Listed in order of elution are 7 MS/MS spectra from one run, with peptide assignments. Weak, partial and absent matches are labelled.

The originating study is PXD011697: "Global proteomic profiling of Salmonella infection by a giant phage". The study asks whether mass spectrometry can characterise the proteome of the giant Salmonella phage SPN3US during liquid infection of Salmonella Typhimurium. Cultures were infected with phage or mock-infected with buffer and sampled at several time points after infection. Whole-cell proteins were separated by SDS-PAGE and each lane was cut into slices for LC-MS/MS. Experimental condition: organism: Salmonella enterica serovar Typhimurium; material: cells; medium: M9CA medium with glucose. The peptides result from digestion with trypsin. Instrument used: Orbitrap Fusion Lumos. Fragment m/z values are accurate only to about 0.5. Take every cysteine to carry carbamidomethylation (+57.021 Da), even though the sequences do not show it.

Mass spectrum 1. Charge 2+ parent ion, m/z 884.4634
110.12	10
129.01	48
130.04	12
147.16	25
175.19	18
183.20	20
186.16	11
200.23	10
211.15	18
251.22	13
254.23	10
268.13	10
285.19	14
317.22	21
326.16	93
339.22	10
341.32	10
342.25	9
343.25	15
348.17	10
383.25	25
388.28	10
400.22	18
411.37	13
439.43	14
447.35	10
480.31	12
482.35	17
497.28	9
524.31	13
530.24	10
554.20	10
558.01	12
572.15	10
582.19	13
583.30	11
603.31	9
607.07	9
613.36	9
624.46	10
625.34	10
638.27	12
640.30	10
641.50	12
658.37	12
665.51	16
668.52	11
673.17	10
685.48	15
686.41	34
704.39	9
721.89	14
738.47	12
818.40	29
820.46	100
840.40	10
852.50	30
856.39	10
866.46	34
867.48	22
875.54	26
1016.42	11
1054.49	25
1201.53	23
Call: [Delta:H(2)C(2)]-IADLKGQNEDQNVGIK [probable]
Theoretical neutral mass: 1766.9163 Da; Mass error: -2.3 ppm; Intensity explained: 37%; Order taken from the database: I1-A2, E9-D10, N12-V13, G14-I15
Peak annotations: y1 147.16 | y3 317.22 | y5 530.24 | y6 658.37 | y9 1016.42 | y11 1201.53 | y12²⁺ 665.51 | y13²⁺ 721.89 | b2 211.15 | b3 326.16 | b6 624.46 | b8 866.46 | y1-H2O 129.01 | y6-H2O 640.30 | a2 183.20 | parent-H2O²⁺ 875.54 | b8+i 867.48

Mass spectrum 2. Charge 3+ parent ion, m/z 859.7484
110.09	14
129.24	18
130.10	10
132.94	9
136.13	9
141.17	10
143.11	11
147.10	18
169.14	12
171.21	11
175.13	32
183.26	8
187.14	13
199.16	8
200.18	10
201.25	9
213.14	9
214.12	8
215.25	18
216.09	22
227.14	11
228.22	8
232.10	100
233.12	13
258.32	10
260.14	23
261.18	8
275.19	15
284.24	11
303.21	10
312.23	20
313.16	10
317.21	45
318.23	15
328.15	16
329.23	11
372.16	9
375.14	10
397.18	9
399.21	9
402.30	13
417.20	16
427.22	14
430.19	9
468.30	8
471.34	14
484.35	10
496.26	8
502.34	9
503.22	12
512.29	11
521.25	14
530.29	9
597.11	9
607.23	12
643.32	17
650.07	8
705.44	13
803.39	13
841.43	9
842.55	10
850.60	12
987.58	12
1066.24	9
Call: CVGIQN[Deamidated]EQLVHHDIIDAIENMK [outside chance] or CVGIQNEQ[Deamidated]LVHHDIIDAIENMK [outside chance] or CVGIQ[Deamidated]NEQLVHHDIIDAIENMK [outside chance]
Peak annotations for the leading candidate: y1 147.10 | y4 521.25 | y6 705.44 | y11²⁺ 650.07 | b2 260.14 | b3 317.21 | b4 430.19 | y4-H2O 503.22 | y7-NH3 803.39 | a2 232.10 | a5 530.29 | imm H 110.09

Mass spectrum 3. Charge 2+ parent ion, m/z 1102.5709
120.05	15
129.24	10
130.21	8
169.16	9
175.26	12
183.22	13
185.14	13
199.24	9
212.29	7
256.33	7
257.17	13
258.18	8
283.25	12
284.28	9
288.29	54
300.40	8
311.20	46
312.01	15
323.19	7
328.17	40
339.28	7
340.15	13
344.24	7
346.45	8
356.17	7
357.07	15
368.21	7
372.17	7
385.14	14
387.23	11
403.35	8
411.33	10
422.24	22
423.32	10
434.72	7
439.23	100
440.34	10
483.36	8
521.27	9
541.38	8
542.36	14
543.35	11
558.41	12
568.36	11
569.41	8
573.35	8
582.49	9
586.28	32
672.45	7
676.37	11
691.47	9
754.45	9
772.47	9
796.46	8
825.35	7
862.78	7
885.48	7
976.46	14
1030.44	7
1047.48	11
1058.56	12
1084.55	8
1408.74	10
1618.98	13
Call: [Delta:H(2)C(2)]-VGQQFPLPTYATSGSAGLDLR [probable]
Theoretical neutral mass: 2203.1273 Da; Mass error: -0.0 ppm; Intensity explained: 52%; Order taken from the database: V1-G2, P6-L7, P8-Y10, A11-A16, G17-L18
Peak annotations: y1 175.26 | y2 288.29 | y3 403.35 | y5 573.35 | y11 1047.48 | y14 1408.74 | y16 1618.98 | b2 183.22 | b3 311.20 | b4 439.23 | b5 586.28 | b7 796.46 | y3-H2O 385.14 | y11-NH3 1030.44 | b4-NH3 422.24 | b5-H2O 568.36 | a3 283.25 | a4 411.33 | a5 558.41 | y10 or b9-H2O 976.46 | imm F 120.05 | b4+i 440.34

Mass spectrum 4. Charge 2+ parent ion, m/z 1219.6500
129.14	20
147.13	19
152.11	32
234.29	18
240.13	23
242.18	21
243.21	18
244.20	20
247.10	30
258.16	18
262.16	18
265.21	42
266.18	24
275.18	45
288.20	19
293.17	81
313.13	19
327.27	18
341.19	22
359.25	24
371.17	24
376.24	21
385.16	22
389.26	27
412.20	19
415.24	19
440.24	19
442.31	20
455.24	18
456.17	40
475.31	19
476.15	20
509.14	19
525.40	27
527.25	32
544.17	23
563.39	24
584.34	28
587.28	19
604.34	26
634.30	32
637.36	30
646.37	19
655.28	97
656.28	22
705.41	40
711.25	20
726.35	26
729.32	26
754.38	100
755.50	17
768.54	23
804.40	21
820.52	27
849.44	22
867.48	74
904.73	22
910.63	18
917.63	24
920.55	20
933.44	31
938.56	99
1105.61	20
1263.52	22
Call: [Acetyl]-HIYAQVIAPNGSEVLVAASTVEK [probable]
Theoretical neutral mass: 2437.2853 Da; Mass error: +0.1 ppm; Intensity explained: 55%; Order taken from the database: H1-I2, P9-V14, T20-E22
Peak annotations: y1 147.13 | y4 476.15 | y5 563.39 | y6 634.30 | y7 705.41 | y8 804.40 | y9 917.63 | b2 293.17 | b3 456.17 | b4 527.25 | b5 655.28 | b6 754.38 | b7 867.48 | b8 938.56 | y1-H2O 129.14 | y2-H2O 258.16 | b2-H2O 275.18 | b4-H2O 509.14 | b5-H2O 637.36 | b7-H2O 849.44 | b8-H2O 920.55 | a1 152.11 | a2 265.21 | a6 726.35 | b5+i 656.28 | b6+i 755.50

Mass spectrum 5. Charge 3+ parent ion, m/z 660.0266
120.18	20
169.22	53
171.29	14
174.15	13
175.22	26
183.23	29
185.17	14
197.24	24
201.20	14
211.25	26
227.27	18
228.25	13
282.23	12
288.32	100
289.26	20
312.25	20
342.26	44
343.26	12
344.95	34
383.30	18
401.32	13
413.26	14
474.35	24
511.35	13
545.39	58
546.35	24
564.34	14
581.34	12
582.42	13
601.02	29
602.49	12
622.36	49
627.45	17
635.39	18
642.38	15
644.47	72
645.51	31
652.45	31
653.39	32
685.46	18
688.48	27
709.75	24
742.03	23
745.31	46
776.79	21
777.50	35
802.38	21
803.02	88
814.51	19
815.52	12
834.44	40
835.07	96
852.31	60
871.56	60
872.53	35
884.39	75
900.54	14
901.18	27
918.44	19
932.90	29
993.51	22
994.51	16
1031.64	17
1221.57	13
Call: LPVDALTLM[Oxidation]GFDFPLRR picked at isotope +1 [uncertain]
Peak annotations: y1 175.22 | y5 688.48 | y5²⁺ 344.95 | y13²⁺ 776.79 | y14²⁺ 834.44 | y15²⁺ 884.39 | y16²⁺ 932.90 | y16³⁺ 622.36 | b2 211.25 | a2 183.23 | a3 282.23 | imm F 120.18

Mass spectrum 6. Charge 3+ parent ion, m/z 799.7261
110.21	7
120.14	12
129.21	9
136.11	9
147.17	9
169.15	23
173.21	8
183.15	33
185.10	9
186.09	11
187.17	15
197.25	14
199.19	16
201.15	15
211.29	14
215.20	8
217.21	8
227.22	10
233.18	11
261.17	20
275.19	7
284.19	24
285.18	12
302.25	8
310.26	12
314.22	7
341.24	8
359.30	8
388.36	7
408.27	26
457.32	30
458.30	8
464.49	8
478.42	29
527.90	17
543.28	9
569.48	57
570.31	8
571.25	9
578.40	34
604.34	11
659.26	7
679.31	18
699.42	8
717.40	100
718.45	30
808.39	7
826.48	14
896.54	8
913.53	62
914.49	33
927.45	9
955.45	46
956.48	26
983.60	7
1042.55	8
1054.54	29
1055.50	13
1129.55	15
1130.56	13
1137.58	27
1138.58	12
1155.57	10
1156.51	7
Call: [Delta:H(2)C(2)]-ALDDHTFEVTLSEPVPYFYK [favoured]
Peak annotations: y1 147.17 | y2 310.26 | y3 457.32 | y5 717.40 | y5²⁺ 359.30 | y7 913.53 | y8 1042.55 | y9 1129.55 | b2 211.29 | b6 679.31 | b7 826.48 | b8 955.45 | b8²⁺ 478.42 | b9 1054.54 | b9²⁺ 527.90 | b10 1155.57 | y1-H2O 129.21 | y5-H2O 699.42 | y7-NH3 896.54 | b7-H2O 808.39 | b10-H2O 1137.58 | b10-H2O²⁺ 569.48 | a2 183.15 | a8 927.45 | b10²⁺ or b5 578.40 | imm H 110.21 | imm F 120.14 | imm Y 136.11 | y3+i 458.30 | y5+i 718.45 | y7+i 914.49 | b8+i 956.48 | b9+i 1055.50 | y9+i 1130.56 | b10-H2O+i 1138.58 | b10+i 1156.51

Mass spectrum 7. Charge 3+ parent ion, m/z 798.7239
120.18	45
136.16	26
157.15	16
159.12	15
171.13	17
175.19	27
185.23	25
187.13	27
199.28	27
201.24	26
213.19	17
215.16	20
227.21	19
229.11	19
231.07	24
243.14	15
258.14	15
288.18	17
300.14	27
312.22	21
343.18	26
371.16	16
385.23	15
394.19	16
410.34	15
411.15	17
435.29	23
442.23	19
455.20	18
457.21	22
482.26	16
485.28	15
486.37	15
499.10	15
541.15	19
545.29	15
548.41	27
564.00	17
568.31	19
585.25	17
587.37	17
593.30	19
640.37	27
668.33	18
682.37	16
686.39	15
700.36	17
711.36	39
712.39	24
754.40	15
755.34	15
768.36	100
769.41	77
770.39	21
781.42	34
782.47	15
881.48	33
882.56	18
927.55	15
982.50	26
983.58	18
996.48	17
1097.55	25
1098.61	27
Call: unknown